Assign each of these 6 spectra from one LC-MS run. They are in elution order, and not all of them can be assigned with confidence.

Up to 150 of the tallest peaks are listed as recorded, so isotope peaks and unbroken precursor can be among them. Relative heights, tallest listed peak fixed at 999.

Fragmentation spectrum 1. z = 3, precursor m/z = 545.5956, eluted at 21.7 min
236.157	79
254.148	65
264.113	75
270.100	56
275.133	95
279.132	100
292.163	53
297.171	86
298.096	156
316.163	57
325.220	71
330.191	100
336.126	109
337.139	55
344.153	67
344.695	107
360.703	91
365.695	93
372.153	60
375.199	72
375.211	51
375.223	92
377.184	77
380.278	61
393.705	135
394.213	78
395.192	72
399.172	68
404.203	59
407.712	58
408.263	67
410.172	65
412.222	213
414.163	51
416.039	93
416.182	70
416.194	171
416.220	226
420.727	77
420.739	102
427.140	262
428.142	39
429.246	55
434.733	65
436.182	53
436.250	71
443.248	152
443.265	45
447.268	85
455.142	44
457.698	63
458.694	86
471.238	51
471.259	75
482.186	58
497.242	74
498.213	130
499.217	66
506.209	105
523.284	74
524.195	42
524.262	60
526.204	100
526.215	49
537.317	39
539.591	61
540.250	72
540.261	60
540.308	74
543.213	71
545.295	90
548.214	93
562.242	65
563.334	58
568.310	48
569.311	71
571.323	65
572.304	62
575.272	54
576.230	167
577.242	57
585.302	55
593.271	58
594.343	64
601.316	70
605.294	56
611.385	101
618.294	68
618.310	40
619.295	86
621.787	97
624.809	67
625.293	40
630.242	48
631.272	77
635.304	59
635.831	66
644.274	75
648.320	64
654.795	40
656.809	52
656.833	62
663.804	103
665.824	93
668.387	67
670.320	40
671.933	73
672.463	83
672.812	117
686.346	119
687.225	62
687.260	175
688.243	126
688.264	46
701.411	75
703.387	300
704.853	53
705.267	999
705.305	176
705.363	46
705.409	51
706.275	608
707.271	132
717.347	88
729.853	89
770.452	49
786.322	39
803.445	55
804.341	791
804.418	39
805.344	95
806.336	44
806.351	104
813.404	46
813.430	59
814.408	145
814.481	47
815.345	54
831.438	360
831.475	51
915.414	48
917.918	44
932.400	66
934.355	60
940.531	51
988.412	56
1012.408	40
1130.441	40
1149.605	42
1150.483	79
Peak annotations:
279.13  y2 +PY
416.19  y3 +H
576.23  y4 +C[+57.0215]
705.27  y5 +E
804.34  y6 +V
932.40  y7 +Q
292.16  b2 +YK
703.39  b6
831.44  b7 +Q
416.22  b7²⁺
687.26  y5-H2O
786.32  y6-H2O
457.70  y7-H2O²⁺
1130.44  y9-NH3
663.80  y11-NH3²⁺
471.26  b4-NH3
571.32  b5-H2O
572.30  b5-NH3
686.35  b6-NH3
813.43  b7-H2O
814.41  b7-NH3
407.71  b7-NH3²⁺
670.32  b11-NH3²⁺
803.45  a7
539.59  parent-H2O³⁺
412.22  internal PVTN
427.14  internal EC[+57.0215]H
524.20  internal EC[+57.0215]HP
428.14  internal EC[+57.0215]H iso1
688.26  y5-H2O iso1
805.34  y6 iso1
Matches: {"YKPVTNQVEC[+57.0215]HPY": "99%"}

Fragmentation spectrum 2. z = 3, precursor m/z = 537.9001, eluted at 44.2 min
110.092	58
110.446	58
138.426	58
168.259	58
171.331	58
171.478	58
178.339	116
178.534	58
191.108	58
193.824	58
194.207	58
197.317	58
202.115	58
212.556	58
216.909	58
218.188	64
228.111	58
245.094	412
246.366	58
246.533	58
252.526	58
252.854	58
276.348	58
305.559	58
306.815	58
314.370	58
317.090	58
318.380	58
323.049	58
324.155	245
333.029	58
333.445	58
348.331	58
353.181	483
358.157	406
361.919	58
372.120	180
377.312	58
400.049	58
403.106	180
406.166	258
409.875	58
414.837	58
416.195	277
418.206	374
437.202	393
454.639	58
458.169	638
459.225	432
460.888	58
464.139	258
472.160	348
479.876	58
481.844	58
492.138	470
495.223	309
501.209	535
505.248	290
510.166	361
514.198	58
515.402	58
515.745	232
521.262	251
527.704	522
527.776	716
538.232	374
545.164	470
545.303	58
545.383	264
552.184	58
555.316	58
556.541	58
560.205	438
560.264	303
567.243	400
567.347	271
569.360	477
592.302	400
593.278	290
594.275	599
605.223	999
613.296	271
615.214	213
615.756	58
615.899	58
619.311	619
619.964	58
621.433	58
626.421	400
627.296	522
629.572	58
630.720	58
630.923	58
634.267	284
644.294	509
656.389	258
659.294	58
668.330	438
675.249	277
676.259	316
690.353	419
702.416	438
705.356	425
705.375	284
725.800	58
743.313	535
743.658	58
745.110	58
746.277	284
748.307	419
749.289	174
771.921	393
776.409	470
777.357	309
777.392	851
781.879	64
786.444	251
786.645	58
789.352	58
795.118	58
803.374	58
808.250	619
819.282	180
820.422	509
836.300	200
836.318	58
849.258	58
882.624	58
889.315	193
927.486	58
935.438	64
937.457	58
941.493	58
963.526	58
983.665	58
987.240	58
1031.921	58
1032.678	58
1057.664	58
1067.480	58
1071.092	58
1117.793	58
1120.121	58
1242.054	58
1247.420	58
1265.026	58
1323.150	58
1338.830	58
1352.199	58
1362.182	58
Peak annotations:
418.21  y3 +YVH
505.25  y4 +S
705.36  y6 +LS
353.18  y6²⁺
776.41  y7 +A
492.14  b4
605.22  b5 +L
836.30  b7 +C[+57.0215]A
495.22  y9-H2O²⁺
889.32  b8-H2O
Matches: {"SEDC[+57.0215]LC[+57.0215]AALSSYVH": "25%"}

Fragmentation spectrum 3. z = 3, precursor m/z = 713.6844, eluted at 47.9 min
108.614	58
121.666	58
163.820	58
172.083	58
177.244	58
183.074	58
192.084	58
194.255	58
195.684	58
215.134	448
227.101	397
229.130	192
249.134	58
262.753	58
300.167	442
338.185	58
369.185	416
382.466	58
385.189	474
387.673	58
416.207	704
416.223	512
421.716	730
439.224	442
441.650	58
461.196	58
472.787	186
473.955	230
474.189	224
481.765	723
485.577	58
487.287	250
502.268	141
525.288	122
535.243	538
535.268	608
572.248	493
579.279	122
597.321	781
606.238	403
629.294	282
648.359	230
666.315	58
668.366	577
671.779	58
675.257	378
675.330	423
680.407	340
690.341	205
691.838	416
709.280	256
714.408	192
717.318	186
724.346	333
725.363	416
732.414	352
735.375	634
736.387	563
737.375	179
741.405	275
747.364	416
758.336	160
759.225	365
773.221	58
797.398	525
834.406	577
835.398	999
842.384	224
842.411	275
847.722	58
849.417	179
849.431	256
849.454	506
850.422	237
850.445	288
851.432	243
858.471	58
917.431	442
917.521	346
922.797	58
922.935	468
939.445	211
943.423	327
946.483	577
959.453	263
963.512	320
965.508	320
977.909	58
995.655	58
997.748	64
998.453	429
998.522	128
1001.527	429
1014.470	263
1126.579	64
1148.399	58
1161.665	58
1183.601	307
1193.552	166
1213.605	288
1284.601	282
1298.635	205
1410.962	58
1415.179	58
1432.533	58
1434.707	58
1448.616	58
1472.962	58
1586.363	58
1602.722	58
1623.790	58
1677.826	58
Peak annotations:
535.27  y4
648.36  y5 +L
735.38  y6 +S
849.43  y7 +N
481.77  y8²⁺ +L
835.40  y15²⁺
842.41  b8
1014.47  b10 +DG
416.21  y7-H2O²⁺
724.35  b7-NH3
939.45  b9-H2O
Matches: {"LENIN[+0.9840]GVTDGYLNSLC[+57.0215]TVR": "50%", "LENINGVTDGYLN[+0.9840]SLC[+57.0215]TVR": "15%"}
Too few site-determining ions to place the modification firmly.

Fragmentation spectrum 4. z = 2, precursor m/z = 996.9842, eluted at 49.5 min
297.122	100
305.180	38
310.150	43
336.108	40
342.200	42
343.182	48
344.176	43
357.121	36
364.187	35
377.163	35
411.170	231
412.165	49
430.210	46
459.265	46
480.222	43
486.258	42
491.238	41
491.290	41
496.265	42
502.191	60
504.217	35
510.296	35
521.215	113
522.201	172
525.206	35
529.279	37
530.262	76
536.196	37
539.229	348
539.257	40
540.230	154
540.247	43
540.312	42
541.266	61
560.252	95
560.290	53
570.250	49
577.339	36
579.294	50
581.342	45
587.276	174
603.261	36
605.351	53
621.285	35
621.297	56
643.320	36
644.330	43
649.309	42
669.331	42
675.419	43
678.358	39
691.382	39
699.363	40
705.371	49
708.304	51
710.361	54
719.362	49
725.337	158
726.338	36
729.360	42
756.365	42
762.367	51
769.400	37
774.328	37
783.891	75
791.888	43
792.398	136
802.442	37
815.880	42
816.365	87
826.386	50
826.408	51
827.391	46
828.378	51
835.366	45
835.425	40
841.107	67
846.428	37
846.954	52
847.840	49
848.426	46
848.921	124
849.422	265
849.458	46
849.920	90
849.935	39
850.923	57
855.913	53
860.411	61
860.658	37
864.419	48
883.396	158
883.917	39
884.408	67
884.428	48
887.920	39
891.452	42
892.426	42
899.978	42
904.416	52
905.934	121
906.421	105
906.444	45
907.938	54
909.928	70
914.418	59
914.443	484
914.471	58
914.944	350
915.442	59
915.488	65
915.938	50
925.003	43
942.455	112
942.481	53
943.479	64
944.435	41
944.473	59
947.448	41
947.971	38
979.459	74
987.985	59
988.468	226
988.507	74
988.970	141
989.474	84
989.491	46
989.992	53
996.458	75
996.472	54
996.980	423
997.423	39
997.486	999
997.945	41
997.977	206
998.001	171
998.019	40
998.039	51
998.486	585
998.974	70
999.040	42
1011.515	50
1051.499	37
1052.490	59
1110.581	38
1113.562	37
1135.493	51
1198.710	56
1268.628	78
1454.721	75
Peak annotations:
297.12  y2 +MF
411.17  y3 +N
539.23  y4 +Q
725.34  y6 +SV
826.39  y7 +T
883.40  y8 +G
1051.50  y10 +PA
942.46  b8
1110.58  b10 +PA
1268.63  b12 +GT
1454.72  b14 +SV
791.89  b15²⁺ +Q
848.92  b16²⁺ +N
914.44  b17²⁺ +M
521.22  y4-H2O
522.20  y4-NH3
708.30  y6-NH3
669.33  b13-H2O²⁺
719.36  b14-NH3²⁺
905.93  b17-NH3²⁺
914.47  a8
987.99  parent-H2O²⁺
988.47  parent-NH3²⁺
996.98  parent²⁺
364.19  internal YLS
540.23  y4 iso1
726.34  y6 iso1
827.39  y7 iso1
906.44  b17-NH3²⁺ iso1
914.94  b17²⁺ iso1
915.44  b17²⁺ iso2
915.94  b17²⁺ iso3
988.97  parent-NH3²⁺ iso1
989.47  parent-NH3²⁺ iso2
997.49  parent²⁺ iso1
Matches: {"LDVYLSHNPAGTSVQNMF": "80%"}

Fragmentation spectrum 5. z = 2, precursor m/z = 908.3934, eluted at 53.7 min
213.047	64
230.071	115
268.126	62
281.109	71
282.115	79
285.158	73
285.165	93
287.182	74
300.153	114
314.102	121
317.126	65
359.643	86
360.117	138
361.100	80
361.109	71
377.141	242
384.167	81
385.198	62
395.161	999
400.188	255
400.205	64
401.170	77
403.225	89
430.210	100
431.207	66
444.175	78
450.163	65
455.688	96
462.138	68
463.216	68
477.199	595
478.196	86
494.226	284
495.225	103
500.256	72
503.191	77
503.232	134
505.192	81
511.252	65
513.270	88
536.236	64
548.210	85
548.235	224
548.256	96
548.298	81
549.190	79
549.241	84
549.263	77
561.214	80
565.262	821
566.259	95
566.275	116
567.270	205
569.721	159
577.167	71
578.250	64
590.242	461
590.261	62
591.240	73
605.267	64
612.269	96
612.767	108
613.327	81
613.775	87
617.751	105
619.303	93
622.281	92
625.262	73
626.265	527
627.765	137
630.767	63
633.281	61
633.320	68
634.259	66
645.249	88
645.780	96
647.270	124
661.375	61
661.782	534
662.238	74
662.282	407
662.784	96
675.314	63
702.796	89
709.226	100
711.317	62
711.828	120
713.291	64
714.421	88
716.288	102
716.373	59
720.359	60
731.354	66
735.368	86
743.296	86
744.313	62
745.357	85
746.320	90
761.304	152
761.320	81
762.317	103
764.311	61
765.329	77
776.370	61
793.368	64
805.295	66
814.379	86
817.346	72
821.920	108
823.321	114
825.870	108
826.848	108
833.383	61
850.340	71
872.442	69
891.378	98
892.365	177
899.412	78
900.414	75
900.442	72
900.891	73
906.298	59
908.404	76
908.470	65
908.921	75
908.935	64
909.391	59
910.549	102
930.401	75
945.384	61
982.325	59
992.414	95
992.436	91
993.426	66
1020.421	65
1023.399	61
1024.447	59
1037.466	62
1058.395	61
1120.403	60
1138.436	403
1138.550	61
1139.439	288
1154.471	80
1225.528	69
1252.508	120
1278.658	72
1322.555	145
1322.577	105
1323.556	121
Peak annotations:
281.11  y2 +DF
395.16  y3 +N
494.23  y4 +V
565.26  y5 +A
793.37  y7 +DI
317.13  b3 +VC[+57.0215]G
430.21  b4 +L
590.24  b5 +C[+57.0215]
647.27  b6 +G
761.30  b7 +N
1023.40  b9 +FD
1138.44  b10 +D
1322.56  b12 +IA
377.14  y3-H2O
477.20  y4-NH3
548.24  y5-NH3
891.38  y8-NH3
1037.47  y9-H2O
743.30  b7-H2O
1120.40  b10-H2O
285.16  internal AVN
300.15  internal DIA
495.23  y4 iso1
591.24  b5 iso1
1139.44  b10 iso1
1323.56  b12 iso1
Matches: {"VC[+57.0215]GLC[+57.0215]GNFDDIAVNDF": "99%"}

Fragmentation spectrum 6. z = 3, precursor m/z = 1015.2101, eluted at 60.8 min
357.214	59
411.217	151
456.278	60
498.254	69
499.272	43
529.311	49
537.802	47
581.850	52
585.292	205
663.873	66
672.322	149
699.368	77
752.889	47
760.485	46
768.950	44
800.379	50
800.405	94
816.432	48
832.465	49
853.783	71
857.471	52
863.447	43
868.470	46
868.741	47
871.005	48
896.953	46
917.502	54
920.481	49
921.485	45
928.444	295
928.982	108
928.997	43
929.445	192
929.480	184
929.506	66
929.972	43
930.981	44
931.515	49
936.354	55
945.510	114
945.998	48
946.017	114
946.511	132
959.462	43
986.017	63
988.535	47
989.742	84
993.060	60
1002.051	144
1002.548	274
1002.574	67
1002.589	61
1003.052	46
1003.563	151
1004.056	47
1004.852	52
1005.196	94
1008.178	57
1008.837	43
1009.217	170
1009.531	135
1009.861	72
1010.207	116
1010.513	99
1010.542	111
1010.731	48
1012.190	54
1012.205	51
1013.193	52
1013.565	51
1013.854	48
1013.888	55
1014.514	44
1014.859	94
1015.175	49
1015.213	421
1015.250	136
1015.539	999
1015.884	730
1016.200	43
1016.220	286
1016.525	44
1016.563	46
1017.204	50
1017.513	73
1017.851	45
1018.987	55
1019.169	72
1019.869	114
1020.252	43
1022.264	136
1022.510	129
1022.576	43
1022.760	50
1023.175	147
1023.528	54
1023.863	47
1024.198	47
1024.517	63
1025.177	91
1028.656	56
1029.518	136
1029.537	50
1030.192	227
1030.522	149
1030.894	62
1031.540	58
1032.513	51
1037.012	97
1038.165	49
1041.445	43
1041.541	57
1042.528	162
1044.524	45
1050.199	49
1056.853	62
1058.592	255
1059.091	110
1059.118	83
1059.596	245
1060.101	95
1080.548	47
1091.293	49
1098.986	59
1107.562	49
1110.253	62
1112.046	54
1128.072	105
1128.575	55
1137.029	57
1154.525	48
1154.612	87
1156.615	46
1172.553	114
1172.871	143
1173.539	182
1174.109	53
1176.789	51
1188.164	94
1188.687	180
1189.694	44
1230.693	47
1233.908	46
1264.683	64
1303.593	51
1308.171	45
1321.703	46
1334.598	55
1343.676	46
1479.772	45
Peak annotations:
411.22  y3 +YTK
498.25  y4 +S
585.29  y5 +S
672.32  y6 +S
800.38  y7 +Q
928.44  y8 +Q
1041.54  y9 +I
1154.61  y10 +L
699.37  y13²⁺ +SGV
928.98  y17²⁺
357.21  b4
456.28  b5 +V
537.80  b11²⁺
945.51  b19²⁺
1002.05  b20²⁺ +L
1058.59  b21²⁺ +I
1023.53  y9-H2O
993.06  b20-H2O²⁺
1264.68  b25-H2O²⁺
1308.17  b26-H2O²⁺
1009.22  parent-H2O³⁺
1009.53  parent-NH3³⁺
1015.21  parent³⁺
929.45  y8 iso1
929.48  y17²⁺ iso1
946.02  b19²⁺ iso1
946.51  b19²⁺ iso2
1002.55  b20²⁺ iso1
1003.05  b20²⁺ iso2
1009.86  parent-NH3³⁺ iso1
1015.54  parent³⁺ iso1
1059.09  b21²⁺ iso1
1059.60  b21²⁺ iso2
1060.10  b21²⁺ iso3
Matches: {"GSVLVN[+0.9840]GHPVLLPFSQSGVLIQQSSSYTK": "90%"}

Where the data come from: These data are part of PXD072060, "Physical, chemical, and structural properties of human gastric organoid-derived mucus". The study's record names Homo sapiens and Sus scrofa domesticus. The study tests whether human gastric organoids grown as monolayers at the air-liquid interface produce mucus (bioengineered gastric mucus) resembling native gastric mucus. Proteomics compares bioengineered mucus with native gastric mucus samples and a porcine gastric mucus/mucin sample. The protein sample was treated with trypsin for digestion. For these measurements the instrument was Bruker Daltonics timsTOF series.